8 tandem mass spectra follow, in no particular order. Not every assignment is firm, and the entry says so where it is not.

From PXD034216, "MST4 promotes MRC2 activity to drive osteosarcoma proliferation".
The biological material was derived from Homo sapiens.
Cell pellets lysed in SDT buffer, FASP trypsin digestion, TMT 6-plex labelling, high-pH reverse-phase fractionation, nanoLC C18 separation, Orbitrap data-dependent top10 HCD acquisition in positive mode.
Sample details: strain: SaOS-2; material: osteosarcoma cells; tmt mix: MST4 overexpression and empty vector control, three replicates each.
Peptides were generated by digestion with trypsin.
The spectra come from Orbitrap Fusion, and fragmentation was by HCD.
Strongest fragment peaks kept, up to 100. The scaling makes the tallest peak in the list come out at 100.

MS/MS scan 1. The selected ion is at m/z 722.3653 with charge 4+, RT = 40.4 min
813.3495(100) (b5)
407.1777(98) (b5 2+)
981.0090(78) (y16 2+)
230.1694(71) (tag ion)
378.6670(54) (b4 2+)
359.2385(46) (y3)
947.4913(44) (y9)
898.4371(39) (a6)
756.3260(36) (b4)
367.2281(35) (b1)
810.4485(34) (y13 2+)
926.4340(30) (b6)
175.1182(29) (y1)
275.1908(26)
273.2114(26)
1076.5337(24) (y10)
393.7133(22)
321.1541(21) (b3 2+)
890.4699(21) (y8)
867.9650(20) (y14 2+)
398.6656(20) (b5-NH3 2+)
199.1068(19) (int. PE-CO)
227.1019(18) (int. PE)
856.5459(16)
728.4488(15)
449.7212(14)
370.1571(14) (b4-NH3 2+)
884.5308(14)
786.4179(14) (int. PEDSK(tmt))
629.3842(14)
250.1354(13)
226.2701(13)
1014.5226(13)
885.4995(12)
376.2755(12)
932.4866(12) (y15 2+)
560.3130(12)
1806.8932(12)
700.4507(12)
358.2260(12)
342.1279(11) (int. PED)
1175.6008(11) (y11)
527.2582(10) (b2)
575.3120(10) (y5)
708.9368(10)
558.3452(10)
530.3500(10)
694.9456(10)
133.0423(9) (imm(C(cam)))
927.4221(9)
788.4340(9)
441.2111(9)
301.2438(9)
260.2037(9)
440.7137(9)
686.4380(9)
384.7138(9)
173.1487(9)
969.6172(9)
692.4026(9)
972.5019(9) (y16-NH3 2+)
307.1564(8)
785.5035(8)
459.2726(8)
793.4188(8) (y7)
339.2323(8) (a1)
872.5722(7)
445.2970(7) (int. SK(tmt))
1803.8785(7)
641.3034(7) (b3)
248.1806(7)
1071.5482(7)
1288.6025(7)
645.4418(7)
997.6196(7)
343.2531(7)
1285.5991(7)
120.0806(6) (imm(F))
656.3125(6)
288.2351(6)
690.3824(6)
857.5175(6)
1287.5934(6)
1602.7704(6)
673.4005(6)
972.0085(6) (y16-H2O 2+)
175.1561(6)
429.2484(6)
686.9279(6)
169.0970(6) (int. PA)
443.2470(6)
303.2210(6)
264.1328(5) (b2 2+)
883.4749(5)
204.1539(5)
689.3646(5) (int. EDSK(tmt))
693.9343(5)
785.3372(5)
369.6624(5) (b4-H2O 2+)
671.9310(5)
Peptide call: (tmt)-HC(cam)NN(deam)GIPEDSK(tmt)VEGPAFTDAIR - very strong
Mass error: -2.2 ppm | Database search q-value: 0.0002 | Residues the ladder does not order: S10-K11, A16-F17, T18-D19, A20-I21

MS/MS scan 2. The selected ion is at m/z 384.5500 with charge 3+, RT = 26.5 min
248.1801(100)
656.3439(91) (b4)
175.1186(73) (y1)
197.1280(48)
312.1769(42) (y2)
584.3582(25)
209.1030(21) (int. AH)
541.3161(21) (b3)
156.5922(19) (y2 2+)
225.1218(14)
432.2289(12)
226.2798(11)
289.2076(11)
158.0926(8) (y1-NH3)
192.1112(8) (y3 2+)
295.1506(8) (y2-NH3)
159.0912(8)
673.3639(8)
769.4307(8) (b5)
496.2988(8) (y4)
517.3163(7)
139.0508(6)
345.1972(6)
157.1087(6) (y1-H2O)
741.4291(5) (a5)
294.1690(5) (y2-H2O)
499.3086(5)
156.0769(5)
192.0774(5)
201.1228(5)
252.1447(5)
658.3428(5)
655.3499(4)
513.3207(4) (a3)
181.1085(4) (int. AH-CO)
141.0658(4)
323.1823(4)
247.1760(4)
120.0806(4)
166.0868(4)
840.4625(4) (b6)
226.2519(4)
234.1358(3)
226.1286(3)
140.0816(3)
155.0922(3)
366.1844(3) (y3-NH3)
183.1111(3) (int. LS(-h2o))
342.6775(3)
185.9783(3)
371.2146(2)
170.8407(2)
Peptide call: (tmt)-ELS(-h2o)DIAHR - very weak; alternatively (tmt)-ELSD(-h2o)IAHR - very weak; alternatively (tmt)-E(-h2o)LSDIAHR - very weak

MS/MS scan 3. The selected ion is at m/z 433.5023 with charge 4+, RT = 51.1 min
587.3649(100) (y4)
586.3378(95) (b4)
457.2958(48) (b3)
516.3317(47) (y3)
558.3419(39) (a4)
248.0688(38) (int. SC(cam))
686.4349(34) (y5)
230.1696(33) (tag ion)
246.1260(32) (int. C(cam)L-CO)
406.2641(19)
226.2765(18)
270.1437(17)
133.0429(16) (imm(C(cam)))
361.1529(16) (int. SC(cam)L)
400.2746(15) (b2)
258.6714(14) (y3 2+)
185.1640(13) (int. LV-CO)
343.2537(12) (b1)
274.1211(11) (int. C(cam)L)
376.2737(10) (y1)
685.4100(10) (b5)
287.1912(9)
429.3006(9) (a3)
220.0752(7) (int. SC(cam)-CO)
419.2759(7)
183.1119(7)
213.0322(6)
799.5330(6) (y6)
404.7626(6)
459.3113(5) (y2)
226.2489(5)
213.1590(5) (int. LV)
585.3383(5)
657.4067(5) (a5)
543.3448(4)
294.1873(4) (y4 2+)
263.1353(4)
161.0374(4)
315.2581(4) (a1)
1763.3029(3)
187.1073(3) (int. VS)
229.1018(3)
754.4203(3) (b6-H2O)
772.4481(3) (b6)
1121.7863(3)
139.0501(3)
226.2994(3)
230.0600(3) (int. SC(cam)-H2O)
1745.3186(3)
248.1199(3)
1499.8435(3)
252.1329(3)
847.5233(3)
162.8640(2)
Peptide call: (tmt)-LGGEVSC(cam)LVAGT(-h2o)K(tmt) - strong
Mass error: -0.1 ppm | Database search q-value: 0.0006 | Residues the ladder does not order: none

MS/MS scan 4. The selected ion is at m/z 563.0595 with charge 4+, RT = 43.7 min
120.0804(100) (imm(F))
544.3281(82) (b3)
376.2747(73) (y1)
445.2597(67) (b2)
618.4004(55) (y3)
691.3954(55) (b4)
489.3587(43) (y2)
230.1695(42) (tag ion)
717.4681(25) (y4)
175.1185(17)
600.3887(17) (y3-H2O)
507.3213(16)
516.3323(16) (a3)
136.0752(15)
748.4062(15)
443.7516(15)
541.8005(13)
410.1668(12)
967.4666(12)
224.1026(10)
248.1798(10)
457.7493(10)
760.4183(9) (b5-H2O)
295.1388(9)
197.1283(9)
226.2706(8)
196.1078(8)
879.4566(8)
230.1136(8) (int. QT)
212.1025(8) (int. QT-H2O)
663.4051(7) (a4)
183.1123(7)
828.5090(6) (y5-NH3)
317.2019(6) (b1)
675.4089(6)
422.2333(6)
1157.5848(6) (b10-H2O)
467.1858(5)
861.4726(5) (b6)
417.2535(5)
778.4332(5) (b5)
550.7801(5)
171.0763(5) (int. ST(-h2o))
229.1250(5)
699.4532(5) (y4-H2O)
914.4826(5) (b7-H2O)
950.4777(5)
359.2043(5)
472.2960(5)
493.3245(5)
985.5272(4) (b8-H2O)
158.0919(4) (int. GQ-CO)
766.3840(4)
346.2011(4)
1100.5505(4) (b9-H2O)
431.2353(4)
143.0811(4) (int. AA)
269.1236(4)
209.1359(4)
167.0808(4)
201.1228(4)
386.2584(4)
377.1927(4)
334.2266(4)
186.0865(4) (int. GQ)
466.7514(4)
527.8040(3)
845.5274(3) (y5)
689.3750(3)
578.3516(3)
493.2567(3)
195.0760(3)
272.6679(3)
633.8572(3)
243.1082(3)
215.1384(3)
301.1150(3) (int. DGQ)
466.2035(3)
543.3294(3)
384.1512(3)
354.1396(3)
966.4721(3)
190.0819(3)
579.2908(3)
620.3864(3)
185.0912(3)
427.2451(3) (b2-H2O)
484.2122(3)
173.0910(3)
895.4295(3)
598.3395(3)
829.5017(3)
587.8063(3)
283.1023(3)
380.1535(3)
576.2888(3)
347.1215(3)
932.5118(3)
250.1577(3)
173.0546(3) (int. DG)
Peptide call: (tmt)-SQVFST(-h2o)AADGQTQVEIK(tmt) - moderate; alternatively (tmt)-SQVFS(-h2o)TAADGQTQVEIK(tmt) - very weak

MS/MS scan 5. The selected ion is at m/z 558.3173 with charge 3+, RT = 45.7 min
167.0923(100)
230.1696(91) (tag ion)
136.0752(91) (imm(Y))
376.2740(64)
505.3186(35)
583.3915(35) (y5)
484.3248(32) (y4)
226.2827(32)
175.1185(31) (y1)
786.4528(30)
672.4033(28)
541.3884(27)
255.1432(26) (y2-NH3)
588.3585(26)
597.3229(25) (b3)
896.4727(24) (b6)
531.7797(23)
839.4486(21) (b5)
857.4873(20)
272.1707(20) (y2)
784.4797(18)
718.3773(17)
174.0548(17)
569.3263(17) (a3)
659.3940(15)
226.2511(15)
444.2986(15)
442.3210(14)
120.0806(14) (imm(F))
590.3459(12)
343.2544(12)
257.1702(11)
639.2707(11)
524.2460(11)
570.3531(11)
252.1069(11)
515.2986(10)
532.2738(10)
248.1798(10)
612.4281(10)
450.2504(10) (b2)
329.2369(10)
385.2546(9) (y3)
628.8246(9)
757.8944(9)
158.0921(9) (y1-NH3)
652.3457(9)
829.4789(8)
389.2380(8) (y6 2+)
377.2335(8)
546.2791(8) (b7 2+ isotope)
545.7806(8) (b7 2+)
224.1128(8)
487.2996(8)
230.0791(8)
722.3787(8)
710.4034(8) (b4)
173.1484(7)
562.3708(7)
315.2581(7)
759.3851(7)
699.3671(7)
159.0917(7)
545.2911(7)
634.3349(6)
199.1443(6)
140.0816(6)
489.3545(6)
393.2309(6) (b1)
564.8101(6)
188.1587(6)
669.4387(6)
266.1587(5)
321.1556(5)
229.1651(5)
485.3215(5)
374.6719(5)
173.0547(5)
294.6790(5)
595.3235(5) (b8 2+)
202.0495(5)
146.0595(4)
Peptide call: (tmt)-YGFIEGH(cam)VVIPR - moderate

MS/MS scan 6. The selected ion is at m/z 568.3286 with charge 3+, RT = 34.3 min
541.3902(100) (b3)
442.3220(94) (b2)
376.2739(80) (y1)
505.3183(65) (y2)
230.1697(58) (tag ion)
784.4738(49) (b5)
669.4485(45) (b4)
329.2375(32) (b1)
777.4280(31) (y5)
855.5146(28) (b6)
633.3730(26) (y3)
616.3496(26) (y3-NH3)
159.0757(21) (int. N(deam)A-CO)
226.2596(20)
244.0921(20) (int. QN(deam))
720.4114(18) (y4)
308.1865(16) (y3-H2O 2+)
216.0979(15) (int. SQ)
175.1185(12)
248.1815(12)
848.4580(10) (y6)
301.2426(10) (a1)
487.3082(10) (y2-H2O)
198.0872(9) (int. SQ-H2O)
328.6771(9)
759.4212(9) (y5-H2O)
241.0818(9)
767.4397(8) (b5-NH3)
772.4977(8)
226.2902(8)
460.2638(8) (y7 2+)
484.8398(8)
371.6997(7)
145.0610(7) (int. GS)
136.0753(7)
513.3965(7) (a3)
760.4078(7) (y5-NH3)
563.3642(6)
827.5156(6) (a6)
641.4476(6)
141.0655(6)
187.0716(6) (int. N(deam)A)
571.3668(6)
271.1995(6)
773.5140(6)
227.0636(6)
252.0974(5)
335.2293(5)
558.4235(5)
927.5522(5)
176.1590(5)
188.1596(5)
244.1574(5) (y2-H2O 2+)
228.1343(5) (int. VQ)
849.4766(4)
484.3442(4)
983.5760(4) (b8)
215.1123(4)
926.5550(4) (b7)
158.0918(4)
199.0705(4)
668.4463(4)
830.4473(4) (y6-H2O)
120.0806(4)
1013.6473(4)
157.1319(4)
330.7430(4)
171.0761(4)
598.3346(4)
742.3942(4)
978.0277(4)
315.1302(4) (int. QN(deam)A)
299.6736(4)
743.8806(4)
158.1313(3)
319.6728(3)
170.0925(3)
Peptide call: (tmt)-VLVQN(deam)AAGSQEK(tmt) - very strong
Mass error: -1.6 ppm | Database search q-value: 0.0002 | Residues the ladder does not order: none

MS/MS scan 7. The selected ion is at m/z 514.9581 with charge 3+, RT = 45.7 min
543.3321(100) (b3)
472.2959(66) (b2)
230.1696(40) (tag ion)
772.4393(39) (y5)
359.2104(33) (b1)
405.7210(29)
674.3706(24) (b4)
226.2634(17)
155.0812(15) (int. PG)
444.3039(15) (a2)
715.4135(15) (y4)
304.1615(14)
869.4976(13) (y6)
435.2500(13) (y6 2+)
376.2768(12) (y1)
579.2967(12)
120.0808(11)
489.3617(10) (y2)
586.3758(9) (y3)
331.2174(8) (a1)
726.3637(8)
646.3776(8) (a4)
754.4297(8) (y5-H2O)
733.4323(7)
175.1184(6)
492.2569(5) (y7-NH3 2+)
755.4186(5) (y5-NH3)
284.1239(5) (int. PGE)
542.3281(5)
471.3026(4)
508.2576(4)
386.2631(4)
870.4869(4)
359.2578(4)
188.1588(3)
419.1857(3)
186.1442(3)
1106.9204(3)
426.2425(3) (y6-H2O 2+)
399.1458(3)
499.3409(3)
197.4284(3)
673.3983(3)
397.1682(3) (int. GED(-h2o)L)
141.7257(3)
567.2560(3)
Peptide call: (tmt)-ELAMPGED(-h2o)LK(tmt) - moderate; alternatively (tmt)-ELAMPGE(-h2o)DLK(tmt) - very weak

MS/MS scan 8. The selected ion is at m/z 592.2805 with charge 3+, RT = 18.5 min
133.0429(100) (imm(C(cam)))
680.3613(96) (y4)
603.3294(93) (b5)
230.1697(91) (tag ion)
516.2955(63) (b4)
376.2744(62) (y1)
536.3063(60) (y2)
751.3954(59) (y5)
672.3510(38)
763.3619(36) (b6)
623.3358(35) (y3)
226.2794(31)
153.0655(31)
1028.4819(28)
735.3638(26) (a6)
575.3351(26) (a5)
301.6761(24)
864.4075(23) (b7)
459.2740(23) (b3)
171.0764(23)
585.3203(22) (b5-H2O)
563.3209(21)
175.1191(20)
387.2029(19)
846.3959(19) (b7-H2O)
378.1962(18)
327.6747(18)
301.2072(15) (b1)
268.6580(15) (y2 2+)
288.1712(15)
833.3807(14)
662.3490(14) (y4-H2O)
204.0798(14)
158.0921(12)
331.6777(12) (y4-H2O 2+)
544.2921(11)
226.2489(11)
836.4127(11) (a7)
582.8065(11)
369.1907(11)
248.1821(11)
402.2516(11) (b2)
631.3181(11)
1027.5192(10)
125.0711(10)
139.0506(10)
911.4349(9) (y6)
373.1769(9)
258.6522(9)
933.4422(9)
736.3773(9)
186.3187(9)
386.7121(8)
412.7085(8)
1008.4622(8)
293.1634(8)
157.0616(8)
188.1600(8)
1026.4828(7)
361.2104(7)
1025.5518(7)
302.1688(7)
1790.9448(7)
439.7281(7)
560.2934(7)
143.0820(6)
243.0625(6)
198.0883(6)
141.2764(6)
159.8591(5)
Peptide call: (tmt)-ATGGSC(cam)TC(cam)AGSC(cam)K(tmt) - very strong
Mass error: -1.0 ppm | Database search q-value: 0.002 | Specificity: one end was not made by the enzyme | Residues the ladder does not order: none